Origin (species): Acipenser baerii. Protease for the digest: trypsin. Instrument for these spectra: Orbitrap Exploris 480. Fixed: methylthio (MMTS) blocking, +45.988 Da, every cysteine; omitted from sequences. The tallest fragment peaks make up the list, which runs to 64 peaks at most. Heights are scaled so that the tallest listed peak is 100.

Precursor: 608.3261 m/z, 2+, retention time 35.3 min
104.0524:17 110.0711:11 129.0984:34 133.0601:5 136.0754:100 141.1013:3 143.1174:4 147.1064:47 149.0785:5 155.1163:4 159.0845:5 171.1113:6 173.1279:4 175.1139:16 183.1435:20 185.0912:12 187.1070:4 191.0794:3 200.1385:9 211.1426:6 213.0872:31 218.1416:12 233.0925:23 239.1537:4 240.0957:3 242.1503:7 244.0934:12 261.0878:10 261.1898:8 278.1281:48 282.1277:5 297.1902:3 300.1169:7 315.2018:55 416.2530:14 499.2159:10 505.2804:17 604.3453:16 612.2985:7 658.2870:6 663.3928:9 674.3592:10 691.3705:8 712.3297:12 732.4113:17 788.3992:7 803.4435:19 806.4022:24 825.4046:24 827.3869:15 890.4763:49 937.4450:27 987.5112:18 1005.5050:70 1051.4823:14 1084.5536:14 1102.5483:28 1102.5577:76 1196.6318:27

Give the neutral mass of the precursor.
1214.638 Da. Working: subtract the proton mass 1.00728 from the m/z, then multiply by 2.

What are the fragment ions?
y4 (505.2804); y5 (604.3453); y6 (732.4113); y7 (803.4435); y8 (890.4763); y9 (1005.5050); y10 (1102.5577); b2 (211.1426); b6 (612.2985); b8 (825.4046); y10-18 (1084.5536); int. PDS (300.1169); int. PDSAQ (499.2159); imm. M (104.0524)

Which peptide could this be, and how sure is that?
  LPDSAQVNIMK (very high, 99%)

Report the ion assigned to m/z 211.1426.
The ion observed at m/z 211.1426 is b2. It represents the first 2 residues (LP), charge 1+.